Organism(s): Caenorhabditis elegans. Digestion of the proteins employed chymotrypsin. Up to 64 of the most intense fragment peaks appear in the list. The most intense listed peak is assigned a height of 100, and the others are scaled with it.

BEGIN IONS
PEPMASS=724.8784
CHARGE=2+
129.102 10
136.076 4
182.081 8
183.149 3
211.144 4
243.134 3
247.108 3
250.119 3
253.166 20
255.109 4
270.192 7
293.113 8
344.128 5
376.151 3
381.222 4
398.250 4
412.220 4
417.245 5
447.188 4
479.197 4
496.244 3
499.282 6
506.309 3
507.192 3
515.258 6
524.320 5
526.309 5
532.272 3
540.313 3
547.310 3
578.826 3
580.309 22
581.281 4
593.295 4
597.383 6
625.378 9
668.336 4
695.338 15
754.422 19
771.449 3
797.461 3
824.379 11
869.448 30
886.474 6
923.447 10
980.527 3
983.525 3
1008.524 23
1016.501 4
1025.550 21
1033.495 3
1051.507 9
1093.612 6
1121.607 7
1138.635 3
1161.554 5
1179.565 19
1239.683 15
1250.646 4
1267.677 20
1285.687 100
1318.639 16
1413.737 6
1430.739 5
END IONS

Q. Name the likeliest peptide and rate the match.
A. {"LRQQVEDRLEY": 0.99}

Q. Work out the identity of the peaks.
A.
136.076 → immonium Y
182.081 → y1
243.134 → internal-LE
253.166 → b2-NH3
270.192 → b2
293.113 → y2-H2O
381.222 → b3-NH3
398.250 → b3
526.309 → b4
580.309 → y4
581.281 → y9-H2O++
597.383 → a5
625.378 → b5
668.336 → y10++
695.338 → y5
754.422 → b6
824.379 → y6
869.448 → b7
923.447 → y7
1008.524 → b8-NH3
1025.550 → b8
1033.495 → y8-H2O
1051.507 → y8
1121.607 → b9-NH3
1138.635 → b9
1161.554 → y9-H2O
1179.565 → y9
1239.683 → a10
1250.646 → b10-NH3
1267.677 → b10
1318.639 → y10-NH3